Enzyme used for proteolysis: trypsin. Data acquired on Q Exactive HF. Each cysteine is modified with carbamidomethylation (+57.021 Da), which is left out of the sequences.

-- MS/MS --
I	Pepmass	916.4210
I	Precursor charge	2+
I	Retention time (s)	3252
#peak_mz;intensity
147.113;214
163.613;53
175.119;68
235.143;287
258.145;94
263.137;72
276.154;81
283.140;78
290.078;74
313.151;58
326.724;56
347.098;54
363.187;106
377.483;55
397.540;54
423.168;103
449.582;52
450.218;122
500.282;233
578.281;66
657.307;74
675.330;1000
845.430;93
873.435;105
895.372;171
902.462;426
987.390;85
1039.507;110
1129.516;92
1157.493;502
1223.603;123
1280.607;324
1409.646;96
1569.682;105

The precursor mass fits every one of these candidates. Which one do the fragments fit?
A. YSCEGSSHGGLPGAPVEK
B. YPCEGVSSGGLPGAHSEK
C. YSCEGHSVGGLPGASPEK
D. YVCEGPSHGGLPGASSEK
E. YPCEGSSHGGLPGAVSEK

Selected: D, YVCEGPSHGGLPGASSEK. Matches (b and y ions) = 2 for A, 4 for B, 2 for C, 17 for D and 3 for E.

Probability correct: 99%
Fragment assignments: 147.113 -> y1, 235.143 -> a2, 258.145 -> y2-H2O, 263.137 -> b2, 276.154 -> y2, 290.078 -> internal CE, 313.151 -> internal PGAS, 347.098 -> internal CEG, 363.187 -> y3, 423.168 -> b3, 450.218 -> y4, 578.281 -> y6, 657.307 -> y7-H2O, 675.330 -> y7, 845.430 -> y9, 902.462 -> y10, 987.390 -> b9, 1039.507 -> y11, 1157.493 -> b11, 1223.603 -> y13, 1280.607 -> y14, 1409.646 -> y15, 1569.682 -> y16